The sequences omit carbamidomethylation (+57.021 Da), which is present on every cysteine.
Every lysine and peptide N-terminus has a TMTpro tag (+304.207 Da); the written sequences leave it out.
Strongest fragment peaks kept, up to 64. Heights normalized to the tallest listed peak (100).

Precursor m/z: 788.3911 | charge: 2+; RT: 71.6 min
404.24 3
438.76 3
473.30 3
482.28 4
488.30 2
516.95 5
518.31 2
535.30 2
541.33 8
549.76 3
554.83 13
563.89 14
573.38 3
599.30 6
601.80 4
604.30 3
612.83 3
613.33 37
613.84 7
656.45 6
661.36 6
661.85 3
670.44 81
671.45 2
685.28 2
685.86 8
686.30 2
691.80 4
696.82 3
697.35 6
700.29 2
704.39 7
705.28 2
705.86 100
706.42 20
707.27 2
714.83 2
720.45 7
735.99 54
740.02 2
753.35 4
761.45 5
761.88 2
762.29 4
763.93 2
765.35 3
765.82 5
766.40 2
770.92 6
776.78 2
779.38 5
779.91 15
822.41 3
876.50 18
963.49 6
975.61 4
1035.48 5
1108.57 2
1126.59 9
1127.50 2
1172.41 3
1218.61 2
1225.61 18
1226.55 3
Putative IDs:
1. VHYGDSYVNAF	99%
Molecular formula: C67[13C]7H103N15[15N]2O21; Calculated monoisotopic mass: 1574.7690 Da; Backbone bonds with an ion: 10 of 10; Measured neutral mass: 1574.768 Da; Order taken from the database: none
Marked peaks:
ion	m/z
y5	613.33
y6	700.29
y9	1035.48
y10	1172.41
b1	404.24
b2	541.33
b3	704.39
b4	761.45
b5	876.50
b6	963.49
b7	1126.59
b7++	563.89
b8	1225.61
b9++	670.44
b10++	705.86
b7-H2O	1108.57
b7-H2O++	554.83
p-H2O++	779.38
b3 M+1	705.28
b7 M+1	1127.50
b8 M+1	1226.55

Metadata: Sample source (organism): Streptomyces formicae. Conditions of this sample: material: whole-cell biomass; medium: SFM agar; time: 5 days growth. Digestion: trypsin. Fragmentation by CID; spectra measured on Orbitrap Eclipse. The fragment scans are low resolution (about ±0.5 m/z).